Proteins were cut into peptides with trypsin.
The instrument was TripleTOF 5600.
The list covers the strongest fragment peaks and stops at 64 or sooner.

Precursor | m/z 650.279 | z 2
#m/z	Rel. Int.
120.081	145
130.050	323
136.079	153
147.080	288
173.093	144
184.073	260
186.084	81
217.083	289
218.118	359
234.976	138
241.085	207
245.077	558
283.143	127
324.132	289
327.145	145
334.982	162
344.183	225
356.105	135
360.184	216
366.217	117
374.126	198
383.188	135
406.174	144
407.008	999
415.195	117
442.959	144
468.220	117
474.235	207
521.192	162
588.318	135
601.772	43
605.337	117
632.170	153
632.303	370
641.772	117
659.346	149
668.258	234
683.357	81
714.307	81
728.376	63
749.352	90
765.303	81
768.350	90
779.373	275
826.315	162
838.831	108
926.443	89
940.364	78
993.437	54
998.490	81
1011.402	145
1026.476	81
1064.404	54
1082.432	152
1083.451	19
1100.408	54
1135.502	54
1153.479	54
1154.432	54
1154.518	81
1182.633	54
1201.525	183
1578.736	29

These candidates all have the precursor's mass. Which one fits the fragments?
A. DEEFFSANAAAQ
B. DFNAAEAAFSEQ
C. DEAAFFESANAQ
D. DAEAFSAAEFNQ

The answer is A, DEEFFSANAAAQ. Ion types: b and y; matched: 14 for A, 1 for B, 3 for C and 1 for D.

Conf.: 99%
Ions assigned: 245.077 -> b2, 632.303 -> y7, 130.050 -> y1-NH3, 217.083 -> a2, 779.373 -> y8, 668.258 -> b5, 360.184 -> y4, 474.235 -> y5, 374.126 -> b3, 521.192 -> b4, 826.315 -> b7, 1082.432 -> b10, 120.081 -> F immonium, 1011.402 -> b9, 356.105 -> b3-H2O, 641.772 -> prec-NH3++, 926.443 -> y9, 940.364 -> b8, 1153.479 -> b11